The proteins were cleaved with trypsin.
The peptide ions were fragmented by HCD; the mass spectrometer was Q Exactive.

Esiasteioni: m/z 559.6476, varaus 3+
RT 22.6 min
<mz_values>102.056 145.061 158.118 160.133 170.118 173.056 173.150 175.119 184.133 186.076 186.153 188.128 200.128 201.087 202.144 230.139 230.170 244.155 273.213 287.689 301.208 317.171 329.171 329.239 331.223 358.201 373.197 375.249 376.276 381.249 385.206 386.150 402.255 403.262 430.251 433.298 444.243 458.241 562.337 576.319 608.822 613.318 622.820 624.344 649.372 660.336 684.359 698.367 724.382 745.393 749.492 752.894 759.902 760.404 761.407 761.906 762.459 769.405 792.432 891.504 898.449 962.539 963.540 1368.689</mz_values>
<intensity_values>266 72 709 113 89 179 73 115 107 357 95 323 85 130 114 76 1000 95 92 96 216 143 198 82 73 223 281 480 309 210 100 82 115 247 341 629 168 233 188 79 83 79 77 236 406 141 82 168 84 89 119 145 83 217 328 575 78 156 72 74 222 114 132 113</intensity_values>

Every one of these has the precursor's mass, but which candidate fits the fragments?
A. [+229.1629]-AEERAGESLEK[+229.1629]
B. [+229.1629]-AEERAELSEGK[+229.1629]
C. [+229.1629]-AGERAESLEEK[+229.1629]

Candidate B, [+229.1629]-AEERAELSEGK[+229.1629]. b and y ion matches: 7 for A, 13 for B and 2 for C.

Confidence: high, 99%
Explained peaks:
230.170,whole tag
433.298,y2
649.372,y4
430.251,b2
376.276,y1
102.056,imm. E
624.344,y9^2
458.241,b6^2
358.201,b4^2
898.449,b6-NH3
301.208,b1
562.337,y3
698.367,b4-NH3
769.405,b5-NH3
963.540,y7 M+1
402.255,a2
962.539,y7
385.206,b5-NH3^2
273.213,a1
762.459,y5
622.820,b9^2
891.504,y6